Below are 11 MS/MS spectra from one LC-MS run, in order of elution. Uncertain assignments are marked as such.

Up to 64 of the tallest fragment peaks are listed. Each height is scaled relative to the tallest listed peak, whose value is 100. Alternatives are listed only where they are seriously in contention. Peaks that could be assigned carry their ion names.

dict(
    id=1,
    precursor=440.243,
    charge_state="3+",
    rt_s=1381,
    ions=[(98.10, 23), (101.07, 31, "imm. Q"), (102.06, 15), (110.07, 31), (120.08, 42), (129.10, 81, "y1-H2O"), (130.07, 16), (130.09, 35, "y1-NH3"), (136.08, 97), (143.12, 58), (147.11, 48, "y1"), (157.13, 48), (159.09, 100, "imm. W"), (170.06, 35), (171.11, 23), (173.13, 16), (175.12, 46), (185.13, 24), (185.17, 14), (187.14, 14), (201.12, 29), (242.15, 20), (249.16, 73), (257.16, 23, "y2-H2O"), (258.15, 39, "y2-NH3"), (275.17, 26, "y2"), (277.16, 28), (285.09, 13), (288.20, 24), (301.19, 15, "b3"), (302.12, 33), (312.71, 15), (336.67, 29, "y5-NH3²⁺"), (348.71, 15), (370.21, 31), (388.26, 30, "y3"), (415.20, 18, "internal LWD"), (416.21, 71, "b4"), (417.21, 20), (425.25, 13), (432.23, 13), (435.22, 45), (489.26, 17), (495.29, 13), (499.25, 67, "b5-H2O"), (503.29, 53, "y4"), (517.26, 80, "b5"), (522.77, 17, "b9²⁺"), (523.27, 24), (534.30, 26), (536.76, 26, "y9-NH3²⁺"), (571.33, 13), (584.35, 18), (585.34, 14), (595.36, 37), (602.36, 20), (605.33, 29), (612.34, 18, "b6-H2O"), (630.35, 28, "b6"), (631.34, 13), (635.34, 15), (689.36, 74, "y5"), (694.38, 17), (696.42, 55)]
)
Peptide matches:
1. K[+14.0157]SADTLWDIQK	good, 90%
Taxon: Homo sapiens

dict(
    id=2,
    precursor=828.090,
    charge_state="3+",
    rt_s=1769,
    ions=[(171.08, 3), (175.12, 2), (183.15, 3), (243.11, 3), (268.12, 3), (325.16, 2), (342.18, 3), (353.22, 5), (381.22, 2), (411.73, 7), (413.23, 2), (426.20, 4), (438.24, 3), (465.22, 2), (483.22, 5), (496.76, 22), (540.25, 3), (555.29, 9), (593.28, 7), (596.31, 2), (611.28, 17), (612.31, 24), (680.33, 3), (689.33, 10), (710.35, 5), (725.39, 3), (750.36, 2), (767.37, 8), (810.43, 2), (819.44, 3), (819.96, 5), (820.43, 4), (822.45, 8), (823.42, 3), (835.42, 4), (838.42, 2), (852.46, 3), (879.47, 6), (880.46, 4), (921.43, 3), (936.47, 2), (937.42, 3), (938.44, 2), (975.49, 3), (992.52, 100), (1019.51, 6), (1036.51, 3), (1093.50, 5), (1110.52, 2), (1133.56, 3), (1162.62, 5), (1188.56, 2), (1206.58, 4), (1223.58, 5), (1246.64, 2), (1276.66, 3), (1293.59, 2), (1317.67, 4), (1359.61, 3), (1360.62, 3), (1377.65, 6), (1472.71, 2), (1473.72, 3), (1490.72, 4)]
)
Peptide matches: no confident match

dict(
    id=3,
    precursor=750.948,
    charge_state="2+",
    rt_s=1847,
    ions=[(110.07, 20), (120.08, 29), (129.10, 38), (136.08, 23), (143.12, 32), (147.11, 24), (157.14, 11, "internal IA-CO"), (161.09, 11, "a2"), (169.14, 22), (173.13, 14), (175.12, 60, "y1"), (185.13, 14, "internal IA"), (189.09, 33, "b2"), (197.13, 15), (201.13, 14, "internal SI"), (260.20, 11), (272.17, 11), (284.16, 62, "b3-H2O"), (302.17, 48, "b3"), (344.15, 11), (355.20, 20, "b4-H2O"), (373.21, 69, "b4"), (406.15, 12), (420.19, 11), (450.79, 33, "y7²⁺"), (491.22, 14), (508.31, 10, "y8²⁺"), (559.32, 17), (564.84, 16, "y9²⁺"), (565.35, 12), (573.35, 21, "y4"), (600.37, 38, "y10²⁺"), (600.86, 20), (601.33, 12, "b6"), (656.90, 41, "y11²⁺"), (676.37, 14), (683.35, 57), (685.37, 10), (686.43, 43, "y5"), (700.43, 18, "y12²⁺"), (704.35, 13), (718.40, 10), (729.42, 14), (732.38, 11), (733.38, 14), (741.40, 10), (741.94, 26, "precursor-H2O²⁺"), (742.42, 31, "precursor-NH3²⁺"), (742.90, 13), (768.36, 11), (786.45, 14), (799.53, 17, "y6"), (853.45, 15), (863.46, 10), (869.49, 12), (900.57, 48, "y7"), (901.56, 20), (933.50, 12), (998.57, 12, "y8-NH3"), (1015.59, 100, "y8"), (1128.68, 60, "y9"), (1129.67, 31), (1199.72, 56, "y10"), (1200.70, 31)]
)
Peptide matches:
1. TSIAIDTIINQK[+28.0313]R	good, 85%
Taxon: Homo sapiens

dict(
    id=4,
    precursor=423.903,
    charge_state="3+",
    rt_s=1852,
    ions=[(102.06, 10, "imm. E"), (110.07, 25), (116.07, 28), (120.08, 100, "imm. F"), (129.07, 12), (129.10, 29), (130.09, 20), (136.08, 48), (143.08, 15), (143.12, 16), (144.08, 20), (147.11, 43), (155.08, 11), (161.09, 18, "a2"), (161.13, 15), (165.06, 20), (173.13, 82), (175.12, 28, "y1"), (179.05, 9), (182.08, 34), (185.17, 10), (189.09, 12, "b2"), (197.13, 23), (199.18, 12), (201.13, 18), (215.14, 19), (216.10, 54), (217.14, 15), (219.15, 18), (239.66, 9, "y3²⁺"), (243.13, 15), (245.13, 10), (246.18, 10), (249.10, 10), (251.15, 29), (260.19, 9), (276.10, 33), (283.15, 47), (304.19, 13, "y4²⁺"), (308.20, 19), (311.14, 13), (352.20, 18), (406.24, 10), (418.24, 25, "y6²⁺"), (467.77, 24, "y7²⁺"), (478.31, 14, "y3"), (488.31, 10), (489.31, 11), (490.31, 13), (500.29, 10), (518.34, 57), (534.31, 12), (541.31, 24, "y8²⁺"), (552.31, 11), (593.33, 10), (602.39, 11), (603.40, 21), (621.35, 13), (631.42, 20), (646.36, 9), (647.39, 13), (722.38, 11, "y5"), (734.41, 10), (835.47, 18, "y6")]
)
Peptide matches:
1. STFVLDEFK[+28.0313]R	good, 85%
Taxon: Homo sapiens

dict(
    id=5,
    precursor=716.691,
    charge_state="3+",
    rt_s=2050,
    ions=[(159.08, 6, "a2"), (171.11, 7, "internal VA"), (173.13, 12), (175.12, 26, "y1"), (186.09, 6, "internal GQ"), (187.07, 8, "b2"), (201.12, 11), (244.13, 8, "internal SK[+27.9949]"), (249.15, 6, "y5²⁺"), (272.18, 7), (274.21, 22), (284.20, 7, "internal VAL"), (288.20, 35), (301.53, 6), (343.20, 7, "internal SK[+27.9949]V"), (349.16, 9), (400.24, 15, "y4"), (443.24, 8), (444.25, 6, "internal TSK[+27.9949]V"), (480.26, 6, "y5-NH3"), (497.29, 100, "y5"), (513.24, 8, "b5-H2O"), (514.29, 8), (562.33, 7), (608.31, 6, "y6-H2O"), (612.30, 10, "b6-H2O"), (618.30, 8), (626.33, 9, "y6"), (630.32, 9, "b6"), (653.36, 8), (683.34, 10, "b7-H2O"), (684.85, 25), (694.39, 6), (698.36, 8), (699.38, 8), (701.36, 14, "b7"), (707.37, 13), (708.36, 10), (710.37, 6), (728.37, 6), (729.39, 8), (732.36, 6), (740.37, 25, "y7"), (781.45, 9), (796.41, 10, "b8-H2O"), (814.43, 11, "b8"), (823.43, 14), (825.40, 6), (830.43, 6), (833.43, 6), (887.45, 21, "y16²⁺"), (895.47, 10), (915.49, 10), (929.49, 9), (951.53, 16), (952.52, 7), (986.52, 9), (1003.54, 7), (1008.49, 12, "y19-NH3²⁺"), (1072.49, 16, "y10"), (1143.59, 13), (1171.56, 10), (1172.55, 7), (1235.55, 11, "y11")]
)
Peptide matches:
1. DATSK[+27.9949]VALVYGQM[+15.9949]NEPPGAR	fair, 80%
2. [+27.9949]-DATSKVALVYGQM[+15.9949]NEPPGAR	speculative, 5%
Taxon: Homo sapiens

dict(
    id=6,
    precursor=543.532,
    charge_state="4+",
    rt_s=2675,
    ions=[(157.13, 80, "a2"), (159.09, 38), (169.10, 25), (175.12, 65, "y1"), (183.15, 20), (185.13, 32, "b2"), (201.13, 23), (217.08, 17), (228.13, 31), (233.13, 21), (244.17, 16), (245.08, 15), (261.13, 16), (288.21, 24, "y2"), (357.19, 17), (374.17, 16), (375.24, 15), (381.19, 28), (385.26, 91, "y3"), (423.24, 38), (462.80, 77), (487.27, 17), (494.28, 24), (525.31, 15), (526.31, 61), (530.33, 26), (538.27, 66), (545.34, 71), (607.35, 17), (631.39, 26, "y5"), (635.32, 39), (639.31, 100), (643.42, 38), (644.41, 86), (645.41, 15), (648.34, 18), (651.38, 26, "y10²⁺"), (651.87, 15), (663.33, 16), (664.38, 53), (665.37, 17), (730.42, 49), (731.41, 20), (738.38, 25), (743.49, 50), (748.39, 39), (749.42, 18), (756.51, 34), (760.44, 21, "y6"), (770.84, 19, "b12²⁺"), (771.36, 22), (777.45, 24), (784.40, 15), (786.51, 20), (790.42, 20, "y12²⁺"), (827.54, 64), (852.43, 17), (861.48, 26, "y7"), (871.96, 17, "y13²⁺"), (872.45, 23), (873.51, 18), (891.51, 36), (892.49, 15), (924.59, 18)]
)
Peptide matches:
1. ALDEYYDK[+28.0313]HFTEFVPLR	good, 85%
Taxon: Homo sapiens

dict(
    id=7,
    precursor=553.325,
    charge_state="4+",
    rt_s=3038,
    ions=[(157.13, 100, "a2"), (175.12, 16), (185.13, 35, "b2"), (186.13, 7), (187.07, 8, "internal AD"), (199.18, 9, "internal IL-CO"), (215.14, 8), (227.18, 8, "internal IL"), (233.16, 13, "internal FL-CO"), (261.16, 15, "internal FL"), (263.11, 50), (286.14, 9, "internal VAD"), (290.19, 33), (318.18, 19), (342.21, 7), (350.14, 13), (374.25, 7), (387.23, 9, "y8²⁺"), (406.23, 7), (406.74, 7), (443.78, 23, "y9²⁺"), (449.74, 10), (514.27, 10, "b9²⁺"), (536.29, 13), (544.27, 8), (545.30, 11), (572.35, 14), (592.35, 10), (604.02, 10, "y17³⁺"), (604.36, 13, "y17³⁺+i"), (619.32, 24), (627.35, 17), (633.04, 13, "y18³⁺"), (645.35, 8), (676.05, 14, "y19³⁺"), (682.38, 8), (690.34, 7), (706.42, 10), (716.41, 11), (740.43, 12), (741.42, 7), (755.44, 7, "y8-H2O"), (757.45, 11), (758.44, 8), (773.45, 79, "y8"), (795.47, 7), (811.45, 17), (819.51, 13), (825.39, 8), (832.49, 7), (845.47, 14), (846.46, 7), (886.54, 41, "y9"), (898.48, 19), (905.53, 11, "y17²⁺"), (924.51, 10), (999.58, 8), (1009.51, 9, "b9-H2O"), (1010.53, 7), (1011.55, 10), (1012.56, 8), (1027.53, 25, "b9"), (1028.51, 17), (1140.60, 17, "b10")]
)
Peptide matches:
1. ALESPERPFLAILGGAK[+28.0313]VADK	speculative, 30%

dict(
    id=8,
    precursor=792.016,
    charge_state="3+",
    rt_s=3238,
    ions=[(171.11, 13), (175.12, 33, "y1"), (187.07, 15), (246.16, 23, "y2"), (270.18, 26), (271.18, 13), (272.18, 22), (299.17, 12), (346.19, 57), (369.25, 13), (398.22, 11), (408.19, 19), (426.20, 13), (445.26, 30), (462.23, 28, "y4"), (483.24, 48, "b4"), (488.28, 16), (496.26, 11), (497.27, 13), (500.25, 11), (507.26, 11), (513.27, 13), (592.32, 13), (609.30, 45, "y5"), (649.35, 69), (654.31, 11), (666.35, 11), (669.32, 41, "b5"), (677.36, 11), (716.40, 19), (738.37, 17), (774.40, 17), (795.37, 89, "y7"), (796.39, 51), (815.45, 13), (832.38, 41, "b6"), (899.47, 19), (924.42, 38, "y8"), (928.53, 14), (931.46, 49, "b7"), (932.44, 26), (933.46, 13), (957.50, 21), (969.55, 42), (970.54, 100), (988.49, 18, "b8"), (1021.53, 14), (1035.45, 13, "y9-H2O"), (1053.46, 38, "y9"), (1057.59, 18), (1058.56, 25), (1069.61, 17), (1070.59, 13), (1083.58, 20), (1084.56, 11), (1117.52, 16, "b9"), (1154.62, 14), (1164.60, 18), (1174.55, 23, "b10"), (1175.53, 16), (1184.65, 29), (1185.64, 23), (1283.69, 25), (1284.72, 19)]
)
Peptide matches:
1. [+27.9949]-AFVHWYVGEGM[+15.9949]EEGEFSEAR	fair, 70%

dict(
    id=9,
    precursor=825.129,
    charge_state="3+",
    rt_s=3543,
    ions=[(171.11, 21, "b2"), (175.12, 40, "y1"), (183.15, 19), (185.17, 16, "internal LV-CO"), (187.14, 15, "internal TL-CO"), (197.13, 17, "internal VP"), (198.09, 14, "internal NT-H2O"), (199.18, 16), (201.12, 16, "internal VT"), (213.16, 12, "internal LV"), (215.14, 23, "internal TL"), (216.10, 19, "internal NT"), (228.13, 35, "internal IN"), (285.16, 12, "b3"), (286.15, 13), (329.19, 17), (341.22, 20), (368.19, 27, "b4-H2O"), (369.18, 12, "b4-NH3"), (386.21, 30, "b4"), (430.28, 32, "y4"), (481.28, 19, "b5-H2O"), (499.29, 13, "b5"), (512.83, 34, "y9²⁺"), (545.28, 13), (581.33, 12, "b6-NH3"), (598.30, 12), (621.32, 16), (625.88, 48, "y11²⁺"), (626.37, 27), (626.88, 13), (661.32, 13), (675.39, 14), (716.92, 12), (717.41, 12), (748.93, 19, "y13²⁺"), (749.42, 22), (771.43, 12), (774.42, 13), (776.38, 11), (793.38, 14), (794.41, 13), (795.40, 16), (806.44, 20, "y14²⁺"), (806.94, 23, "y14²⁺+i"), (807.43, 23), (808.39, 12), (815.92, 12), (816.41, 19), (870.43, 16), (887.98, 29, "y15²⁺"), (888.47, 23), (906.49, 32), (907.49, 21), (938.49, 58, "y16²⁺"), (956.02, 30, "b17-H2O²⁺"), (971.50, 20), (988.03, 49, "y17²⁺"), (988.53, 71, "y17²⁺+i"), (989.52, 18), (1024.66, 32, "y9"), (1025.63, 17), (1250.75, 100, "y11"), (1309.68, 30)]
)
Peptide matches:
1. GINTLVTYDM[+15.9949]VPEPK[+28.0313]IIDAALR	good, 85%
Taxon: Homo sapiens

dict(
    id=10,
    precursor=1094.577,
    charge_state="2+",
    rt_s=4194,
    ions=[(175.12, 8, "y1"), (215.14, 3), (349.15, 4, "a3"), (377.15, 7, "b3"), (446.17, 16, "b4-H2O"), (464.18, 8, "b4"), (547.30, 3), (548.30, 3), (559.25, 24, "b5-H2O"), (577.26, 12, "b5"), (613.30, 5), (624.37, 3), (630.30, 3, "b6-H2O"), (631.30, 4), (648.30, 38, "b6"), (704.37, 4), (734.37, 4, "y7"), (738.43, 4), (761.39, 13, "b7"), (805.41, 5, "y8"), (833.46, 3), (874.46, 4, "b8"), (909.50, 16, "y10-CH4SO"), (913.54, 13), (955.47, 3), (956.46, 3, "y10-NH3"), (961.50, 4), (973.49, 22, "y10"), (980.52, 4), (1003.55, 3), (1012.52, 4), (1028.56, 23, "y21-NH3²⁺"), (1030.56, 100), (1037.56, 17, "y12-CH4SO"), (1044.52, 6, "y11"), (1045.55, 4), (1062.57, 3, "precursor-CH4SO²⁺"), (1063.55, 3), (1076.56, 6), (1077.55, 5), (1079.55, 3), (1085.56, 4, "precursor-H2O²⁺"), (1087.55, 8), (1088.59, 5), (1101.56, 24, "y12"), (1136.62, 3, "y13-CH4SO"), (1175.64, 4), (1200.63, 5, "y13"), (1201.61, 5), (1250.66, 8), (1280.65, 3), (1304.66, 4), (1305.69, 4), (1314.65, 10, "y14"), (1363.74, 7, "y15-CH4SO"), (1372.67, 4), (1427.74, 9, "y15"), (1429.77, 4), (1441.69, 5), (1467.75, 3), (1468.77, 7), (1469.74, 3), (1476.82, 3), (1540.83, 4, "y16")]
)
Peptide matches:
1. [+27.9949]-SNFSLAILNVGAPAAGM[+15.9949]NAAVR	good, 90%
Taxon: Homo sapiens

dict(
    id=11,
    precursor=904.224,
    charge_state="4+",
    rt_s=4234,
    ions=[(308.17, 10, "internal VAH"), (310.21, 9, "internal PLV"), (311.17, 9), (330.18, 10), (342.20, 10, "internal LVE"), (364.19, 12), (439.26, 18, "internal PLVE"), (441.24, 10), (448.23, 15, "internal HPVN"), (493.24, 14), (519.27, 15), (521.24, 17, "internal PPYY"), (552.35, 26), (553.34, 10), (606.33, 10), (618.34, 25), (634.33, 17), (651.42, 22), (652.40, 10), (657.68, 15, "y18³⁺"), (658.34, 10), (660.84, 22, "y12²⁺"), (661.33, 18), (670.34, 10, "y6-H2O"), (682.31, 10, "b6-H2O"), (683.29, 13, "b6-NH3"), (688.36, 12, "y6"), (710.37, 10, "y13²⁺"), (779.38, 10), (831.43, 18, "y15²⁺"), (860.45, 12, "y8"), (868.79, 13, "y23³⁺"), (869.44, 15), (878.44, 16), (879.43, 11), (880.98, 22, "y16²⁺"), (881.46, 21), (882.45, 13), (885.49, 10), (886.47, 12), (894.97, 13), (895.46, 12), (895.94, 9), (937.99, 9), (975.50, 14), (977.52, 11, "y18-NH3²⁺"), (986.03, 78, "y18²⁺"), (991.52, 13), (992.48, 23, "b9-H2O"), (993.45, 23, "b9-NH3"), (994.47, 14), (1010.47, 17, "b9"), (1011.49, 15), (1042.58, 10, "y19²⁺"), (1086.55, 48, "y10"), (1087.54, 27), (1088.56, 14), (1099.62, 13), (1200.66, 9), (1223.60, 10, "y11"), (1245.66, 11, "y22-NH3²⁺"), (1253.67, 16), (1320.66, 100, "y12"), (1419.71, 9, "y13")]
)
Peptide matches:
1. QC[+47.9847]IVAHPVNPPYYIPLVELVPHPETAPTTVDR	speculative, 35%

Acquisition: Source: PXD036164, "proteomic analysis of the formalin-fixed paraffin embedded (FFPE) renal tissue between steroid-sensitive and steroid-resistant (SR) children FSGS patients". The sample was sourced from Homo sapiens. Sample details: material: kidney biopsy, formalin-fixed paraffin-embedded; clinical group: focal segmental glomerulosclerosis (children). The enzyme used for digestion was trypsin. Instrument: Q Exactive HF; fragmentation: HCD.